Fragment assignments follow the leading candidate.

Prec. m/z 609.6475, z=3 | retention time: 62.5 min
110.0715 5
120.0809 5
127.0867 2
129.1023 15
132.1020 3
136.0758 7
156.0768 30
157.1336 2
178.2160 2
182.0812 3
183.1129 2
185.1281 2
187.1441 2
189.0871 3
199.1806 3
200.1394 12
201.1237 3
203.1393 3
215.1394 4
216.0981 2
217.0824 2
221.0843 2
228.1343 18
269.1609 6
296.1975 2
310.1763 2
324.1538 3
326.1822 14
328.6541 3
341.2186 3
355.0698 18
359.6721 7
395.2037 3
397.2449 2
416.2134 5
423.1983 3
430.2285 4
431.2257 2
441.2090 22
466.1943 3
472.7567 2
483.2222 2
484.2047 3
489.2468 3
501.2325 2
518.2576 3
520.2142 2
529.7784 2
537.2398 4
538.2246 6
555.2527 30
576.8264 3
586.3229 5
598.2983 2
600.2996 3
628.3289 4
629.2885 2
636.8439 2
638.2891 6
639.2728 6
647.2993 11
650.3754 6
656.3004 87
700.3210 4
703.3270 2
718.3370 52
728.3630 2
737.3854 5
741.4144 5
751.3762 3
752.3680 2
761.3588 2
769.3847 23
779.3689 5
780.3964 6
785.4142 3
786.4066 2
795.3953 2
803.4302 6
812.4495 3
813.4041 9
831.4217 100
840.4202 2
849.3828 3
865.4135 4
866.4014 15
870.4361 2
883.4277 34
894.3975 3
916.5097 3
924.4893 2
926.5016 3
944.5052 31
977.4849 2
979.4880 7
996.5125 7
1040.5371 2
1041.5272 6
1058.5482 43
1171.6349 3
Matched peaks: 831.4217 y8 | 656.3004 b6 | 718.3370 y7 | 1058.5482 y10 | 883.4277 b8 | 944.5052 y9 | 769.3847 b7 | 228.1343 y2-H2O | 866.4014 b8-NH3 | 813.4041 y8-H2O | 996.5125 b9 | 979.4880 b9-NH3 | 1041.5272 y10-NH3 | 639.2728 b6-NH3 | 638.2891 b6-H2O | 700.3210 y7-H2O | 865.4135 b8-H2O | 215.1394 int. LT | 751.3762 b7-H2O | 1171.6349 y11 | 132.1020 y1 | 926.5016 y9-H2O | 341.2186 int. INL | 216.0981 a2 | 187.1441 int. LT-CO | 431.2257 y4 | 1040.5371 y10-H2O
Ranked matches:
1) NEVANQINLLTADGQNL - 0.75

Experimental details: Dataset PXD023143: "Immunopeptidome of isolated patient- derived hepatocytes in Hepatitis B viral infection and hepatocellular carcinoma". Organism(s): Homo sapiens. Recorded for this sample: extract: HLA-I bound peptides (immunoprecipitation). The analysis was done without digesting the sample with a protease. Acquisition details: instrument Orbitrap Fusion Lumos, fragmentation HCD.